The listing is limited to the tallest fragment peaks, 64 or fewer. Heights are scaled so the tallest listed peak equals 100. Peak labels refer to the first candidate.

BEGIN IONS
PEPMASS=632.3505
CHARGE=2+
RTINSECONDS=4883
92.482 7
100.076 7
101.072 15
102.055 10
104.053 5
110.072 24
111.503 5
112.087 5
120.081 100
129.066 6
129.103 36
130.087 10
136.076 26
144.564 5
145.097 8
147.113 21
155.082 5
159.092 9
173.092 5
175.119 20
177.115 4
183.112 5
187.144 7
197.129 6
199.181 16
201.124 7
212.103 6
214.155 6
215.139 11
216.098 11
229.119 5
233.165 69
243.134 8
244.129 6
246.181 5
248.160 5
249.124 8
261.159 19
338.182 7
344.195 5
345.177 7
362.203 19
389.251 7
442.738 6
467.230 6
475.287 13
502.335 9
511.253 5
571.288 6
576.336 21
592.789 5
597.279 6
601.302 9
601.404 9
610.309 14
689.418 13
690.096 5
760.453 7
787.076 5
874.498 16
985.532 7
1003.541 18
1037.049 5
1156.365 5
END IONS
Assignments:
ion	m/z
Imm-E	102.055
Imm-F	120.081
y1-H2O	129.103
y1-NH3	130.087
y1	147.113
internal LT-CO	187.144
internal LT-H2O	197.129
internal LT	215.139
internal NT	216.098
a2	233.165
internal LE	243.134
y2	248.160
b2	261.159
y3-H2O	344.195
y3-NH3	345.177
y3	362.203
y4	475.287
y5	576.336
y6	689.418
y7	760.453
y8	874.498
y9-H2O	985.532
y9	1003.541
Putative peptide: FLENALTINTK (99%)
Monoisotopic mass: 1262.6871 Da | Mass error: -0.5 ppm | Share of listed intensity explained: 57% | Cleavages seen: 9 of 10 | From protein: Clustered mitochondria protein homolog (cluha, A0A8C4E7M5) | Residues whose order the peaks leave open: F1-L2

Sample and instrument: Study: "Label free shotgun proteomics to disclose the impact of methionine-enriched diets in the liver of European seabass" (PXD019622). organism=Dicentrarchus labrax. The sample: material: liver; time: 85 days of feeding. Proteolytic enzyme: trypsin. Source instrument: Q Exactive.